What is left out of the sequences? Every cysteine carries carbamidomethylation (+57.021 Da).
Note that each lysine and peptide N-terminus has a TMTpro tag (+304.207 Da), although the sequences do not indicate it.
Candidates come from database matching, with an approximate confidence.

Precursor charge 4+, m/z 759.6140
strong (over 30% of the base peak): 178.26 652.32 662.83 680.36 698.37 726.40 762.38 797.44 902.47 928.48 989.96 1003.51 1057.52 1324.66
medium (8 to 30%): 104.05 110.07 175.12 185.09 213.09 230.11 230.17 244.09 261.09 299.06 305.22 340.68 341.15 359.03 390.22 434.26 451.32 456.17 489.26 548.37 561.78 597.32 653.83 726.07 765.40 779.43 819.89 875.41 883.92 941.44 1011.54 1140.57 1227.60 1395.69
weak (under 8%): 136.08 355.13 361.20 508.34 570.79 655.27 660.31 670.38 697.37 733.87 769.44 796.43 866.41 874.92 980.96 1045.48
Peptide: EYTVMEPDQDGAAPSHTHIYQWR - near certain
Calculated monoisotopic mass: 3034.4204 Da
Precursor error: +2.1 ppm
Matched intensity: 82%
Source protein: Nidogen-1 (Nid1, P10493)
Precursor neutral mass: 3034.427 Da
Marked peaks: 104.05 -> immonium M, 110.07 -> immonium H, 136.08 -> immonium Y, 175.12 -> y1, 185.09 -> internal PS, 213.09 -> internal PD, 244.09 -> internal DQ, 261.09 -> internal ME, 305.22 -> tag ion, 341.15 -> internal PDQ, 361.20 -> y2, 434.26 -> b1, 456.17 -> internal PDQD, 489.26 -> y3, 561.78 -> y8-H2O^2, 570.79 -> y8^2, 597.32 -> b2, 652.32 -> y4, 653.83 -> y10-H2O^2, 660.31 -> y17^3, 662.83 -> y10^2, 670.38 -> a3, 680.36 -> b3-H2O, 698.37 -> b3, 733.87 -> y12^2, 762.38 -> y13^2, 765.40 -> y5, 769.44 -> a4, 779.43 -> b4-H2O, 797.44 -> b4, 819.89 -> y14^2, 874.92 -> y15-H2O^2, 875.41 -> y15-NH3^2, 883.92 -> y15^2, 902.47 -> y6, 928.48 -> b5, 941.44 -> y16^2, 980.96 -> y17-H2O^2, 989.96 -> y17^2, 1003.51 -> y7, 1045.48 -> y18-H2O^2, 1057.52 -> b6, 1140.57 -> y8, 1227.60 -> y9, 1324.66 -> y10, 1395.69 -> y11

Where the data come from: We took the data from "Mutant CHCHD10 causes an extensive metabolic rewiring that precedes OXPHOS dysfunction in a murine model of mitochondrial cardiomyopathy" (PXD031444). The specimen is from Mus musculus. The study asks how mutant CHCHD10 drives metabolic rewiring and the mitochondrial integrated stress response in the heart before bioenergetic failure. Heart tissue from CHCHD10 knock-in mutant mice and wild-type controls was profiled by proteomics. The sample: material: heart. Digestion: trypsin. Instrument: Orbitrap Fusion Lumos, HCD.